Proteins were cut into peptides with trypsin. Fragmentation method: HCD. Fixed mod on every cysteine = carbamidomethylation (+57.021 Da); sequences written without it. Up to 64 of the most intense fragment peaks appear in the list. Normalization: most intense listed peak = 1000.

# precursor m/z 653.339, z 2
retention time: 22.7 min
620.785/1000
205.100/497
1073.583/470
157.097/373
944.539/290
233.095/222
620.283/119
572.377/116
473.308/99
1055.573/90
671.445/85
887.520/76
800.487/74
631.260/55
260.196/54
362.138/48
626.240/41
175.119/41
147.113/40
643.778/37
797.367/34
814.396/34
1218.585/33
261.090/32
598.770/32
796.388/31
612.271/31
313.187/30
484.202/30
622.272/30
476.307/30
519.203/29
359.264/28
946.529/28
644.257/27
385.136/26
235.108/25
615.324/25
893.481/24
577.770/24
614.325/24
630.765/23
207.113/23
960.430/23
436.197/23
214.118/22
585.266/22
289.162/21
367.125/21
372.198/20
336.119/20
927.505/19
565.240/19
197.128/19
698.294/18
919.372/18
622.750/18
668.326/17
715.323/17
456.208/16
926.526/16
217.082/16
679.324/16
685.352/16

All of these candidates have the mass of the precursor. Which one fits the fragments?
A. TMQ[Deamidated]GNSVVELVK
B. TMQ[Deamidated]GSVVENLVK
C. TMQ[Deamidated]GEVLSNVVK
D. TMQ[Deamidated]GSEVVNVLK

Option D. Matched b and y ion counts: 7 for A, 9 for B, 6 for C and 12 for D.

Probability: 99%
Annotation: 205.100 is a2+; 1073.583 is y10+; 944.539 is y9+; 233.095 is b2+; 572.377 is y5+; 473.308 is y4+; 1055.573 is y10-H2O+; 671.445 is y6+; 887.520 is y8+; 800.487 is y7+; 260.196 is y2+; 362.138 is b3+; 147.113 is y1+; 261.090 is int(MQ[Deamidated]); 313.187 is int(VVN); 359.264 is y3+; 214.118 is int(VN); 927.505 is y9-NH3+; 926.526 is y9-H2O+; 217.082 is int(SE)